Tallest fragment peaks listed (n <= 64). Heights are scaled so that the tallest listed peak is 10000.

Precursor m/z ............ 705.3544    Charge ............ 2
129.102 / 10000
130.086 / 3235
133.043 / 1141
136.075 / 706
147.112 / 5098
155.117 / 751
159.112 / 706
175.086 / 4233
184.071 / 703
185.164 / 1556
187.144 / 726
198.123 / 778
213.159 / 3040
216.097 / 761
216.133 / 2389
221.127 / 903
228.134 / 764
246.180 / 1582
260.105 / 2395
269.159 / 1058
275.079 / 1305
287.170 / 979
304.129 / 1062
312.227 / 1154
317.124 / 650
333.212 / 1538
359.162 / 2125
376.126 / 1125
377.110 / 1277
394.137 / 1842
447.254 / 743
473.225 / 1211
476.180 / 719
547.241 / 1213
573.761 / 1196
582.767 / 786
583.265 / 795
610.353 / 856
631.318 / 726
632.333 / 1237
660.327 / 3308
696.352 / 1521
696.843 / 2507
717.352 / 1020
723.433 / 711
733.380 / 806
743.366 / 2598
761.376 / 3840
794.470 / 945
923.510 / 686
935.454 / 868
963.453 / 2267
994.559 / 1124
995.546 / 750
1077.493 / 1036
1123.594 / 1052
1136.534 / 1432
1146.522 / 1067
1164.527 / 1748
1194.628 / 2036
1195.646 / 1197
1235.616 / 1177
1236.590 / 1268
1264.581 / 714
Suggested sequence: RSDTSLTW[Oxidation]NSVK (0.90)
Modified residues: oxidation on W8
Molecular formula: C59H96N18O22
Calculated mass: 1408.6947 Da
Mass error: -0.3 ppm
Share of listed intensity explained: 56%
Order taken from the database: R1-D3, T4-S5
Marked peaks:
129.102 y(1)-H2O+
130.086 y(1)-NH3+
147.112 y(1)+
246.180 y(2)+
304.129 internal-TW[Oxidation]
317.124 internal-W[Oxidation]N
333.212 y(3)+
359.162 b(3)+
447.254 y(4)+
473.225 b(8)-H2O++
547.241 b(5)+
573.761 b(10)-H2O++
582.767 b(10)++
583.265 b(10)++ 13C
631.318 y(5)-H2O+
632.333 a(6)+
660.327 b(6)+
696.352 parent-H2O++
696.843 parent-NH3++
733.380 a(7)+
743.366 b(7)-H2O+
761.376 b(7)+
935.454 a(8)+
963.453 b(8)+
1077.493 b(9)+
1136.534 a(10)+
1146.522 b(10)-H2O+
1164.527 b(10)+

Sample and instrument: The study covers Mycobacterium tuberculosis and Homo sapiens. The peptides come from proteins digested with trypsin. Measured on Q Exactive (HCD).